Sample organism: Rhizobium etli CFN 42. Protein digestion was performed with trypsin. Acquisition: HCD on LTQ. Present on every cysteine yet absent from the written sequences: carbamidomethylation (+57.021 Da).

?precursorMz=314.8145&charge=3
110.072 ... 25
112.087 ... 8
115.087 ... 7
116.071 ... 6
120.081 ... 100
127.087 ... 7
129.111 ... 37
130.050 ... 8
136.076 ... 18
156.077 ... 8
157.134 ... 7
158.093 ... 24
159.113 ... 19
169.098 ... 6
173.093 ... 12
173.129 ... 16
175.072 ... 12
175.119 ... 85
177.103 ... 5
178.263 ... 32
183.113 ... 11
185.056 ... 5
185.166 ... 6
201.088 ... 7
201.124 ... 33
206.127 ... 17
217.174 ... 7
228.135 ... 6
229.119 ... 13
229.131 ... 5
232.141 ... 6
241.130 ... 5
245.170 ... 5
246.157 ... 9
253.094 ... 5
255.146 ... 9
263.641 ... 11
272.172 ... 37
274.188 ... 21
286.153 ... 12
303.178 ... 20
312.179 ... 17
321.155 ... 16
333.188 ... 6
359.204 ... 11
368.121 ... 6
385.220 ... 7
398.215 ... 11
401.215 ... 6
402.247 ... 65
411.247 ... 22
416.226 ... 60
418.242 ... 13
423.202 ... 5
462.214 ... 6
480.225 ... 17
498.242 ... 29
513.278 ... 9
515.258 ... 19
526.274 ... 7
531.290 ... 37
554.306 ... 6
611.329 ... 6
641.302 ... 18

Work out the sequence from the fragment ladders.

The precursor has m/z 314.8145 and charge 3+, which gives a neutral mass of 941.422 Da.

y ions: C-terminus first, starting mass water plus a proton (19.018):
y1 175.119: +156.101 = R
y2 274.188: +99.069 = V
y3 411.247: +137.059 = H
y4 526.274: +115.027 = D
y5 641.302: +115.028 = D
Remaining mass between the last y ion and MH+: 301.13 = an unassigned stretch

Result: [gap 301.13]DDHVR, incomplete where a mass is shown.

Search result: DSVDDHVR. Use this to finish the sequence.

DSV weighs 301.127, for the gap of 301.13.
Whole peptide: calculated 941.420 Da, measured 941.422.

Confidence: 99%
Peaks accounted for: {"110.072": "Imm-H", "112.087": "Imm-R-NH3", "158.093": "y1-NH3", "175.072": "a2", "175.119": "y1", "185.056": "b2-H2O", "206.127": "y3++", "263.641": "y4++", "274.188": "y2", "321.155": "y5++", "368.121": "int DDH", "411.247": "y3", "526.274": "y4", "641.302": "y5"}